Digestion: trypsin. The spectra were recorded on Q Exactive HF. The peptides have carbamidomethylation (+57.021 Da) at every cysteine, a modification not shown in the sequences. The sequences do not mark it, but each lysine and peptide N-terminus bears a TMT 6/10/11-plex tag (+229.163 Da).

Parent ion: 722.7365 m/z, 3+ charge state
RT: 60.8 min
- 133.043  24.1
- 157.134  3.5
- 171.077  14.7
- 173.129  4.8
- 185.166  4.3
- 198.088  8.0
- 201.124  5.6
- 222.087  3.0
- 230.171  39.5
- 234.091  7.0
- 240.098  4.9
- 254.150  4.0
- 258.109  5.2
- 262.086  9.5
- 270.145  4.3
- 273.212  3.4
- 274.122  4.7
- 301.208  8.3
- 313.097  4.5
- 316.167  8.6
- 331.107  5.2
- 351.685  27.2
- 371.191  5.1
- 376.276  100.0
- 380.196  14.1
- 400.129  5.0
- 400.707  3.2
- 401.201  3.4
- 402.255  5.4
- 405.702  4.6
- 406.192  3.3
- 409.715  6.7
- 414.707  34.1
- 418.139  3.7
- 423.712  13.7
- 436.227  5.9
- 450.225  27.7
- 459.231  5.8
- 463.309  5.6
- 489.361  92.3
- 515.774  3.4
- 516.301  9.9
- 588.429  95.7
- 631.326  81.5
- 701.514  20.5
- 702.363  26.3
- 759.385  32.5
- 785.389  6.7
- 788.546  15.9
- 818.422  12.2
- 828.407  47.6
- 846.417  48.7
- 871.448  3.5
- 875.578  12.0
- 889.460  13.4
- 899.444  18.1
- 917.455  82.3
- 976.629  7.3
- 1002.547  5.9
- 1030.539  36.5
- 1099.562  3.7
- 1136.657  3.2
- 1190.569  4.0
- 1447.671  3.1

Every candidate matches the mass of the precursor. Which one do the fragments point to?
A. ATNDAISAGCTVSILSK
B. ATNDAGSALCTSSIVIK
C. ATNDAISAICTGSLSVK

Choice B (ATNDAGSALCTSSIVIK). Matched ions (b and y): 12 for A, 18 for B and 6 for C.

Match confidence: 99%
Matched peaks: 133.043 [imm C(cam)], 173.129 [internal SI-CO], 201.124 [internal SI], 230.171 [cleaved tag], 234.091 [internal CT-CO], 262.086 [internal CT], 273.212 [a1], 274.122 [internal LC], 301.208 [b1], 376.276 [y1], 402.255 [b2], 489.361 [y2], 516.301 [b3], 588.429 [y3], 631.326 [b4], 701.514 [y4], 702.363 [b5], 759.385 [b6], 788.546 [y5], 818.422 [a7], 828.407 [b7-H2O], 846.417 [b7], 875.578 [y6], 889.460 [a8], 899.444 [b8-H2O], 917.455 [b8], 976.629 [y7], 1002.547 [a9], 1030.539 [b9], 1136.657 [y8], 1190.569 [b10], 1447.671 [b13-H2O]